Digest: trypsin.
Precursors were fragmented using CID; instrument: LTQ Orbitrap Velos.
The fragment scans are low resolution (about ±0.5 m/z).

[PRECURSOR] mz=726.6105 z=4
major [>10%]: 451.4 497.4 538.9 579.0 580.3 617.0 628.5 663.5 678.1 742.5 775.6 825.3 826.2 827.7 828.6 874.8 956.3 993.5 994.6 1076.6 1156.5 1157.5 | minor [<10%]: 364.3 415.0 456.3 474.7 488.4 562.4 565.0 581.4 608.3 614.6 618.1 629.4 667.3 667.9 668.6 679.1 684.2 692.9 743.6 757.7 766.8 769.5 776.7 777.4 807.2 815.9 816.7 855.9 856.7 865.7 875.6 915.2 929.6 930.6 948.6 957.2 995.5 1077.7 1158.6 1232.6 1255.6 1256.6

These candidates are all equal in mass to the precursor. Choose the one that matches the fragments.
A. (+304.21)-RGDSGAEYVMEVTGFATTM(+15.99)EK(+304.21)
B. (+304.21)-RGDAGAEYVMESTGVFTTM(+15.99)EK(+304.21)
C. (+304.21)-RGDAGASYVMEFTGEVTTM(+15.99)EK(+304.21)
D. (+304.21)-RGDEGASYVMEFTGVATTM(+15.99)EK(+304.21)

Option B: (+304.21)-RGDAGAEYVMESTGVFTTM(+15.99)EK(+304.21). b and y ion matches: 7 for A, 15 for B, 9 for C and 10 for D.

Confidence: secure
What each peak is:
m/z 451.4: y1
m/z 580.3: y2
m/z 364.3: y3++
m/z 415.0: y4++
m/z 929.6: y5
m/z 1076.6: y6
m/z 538.9: y6++
m/z 1232.6: y8
m/z 617.0: y8++
m/z 667.3: y9++
m/z 775.6: y11++
m/z 678.1: b10++
m/z 742.5: b11++
m/z 562.4: y2-H2O
m/z 827.7: b13-H2O++
m/z 581.4: y2 iso1
m/z 930.6: y5 iso1
m/z 1077.7: y6 iso1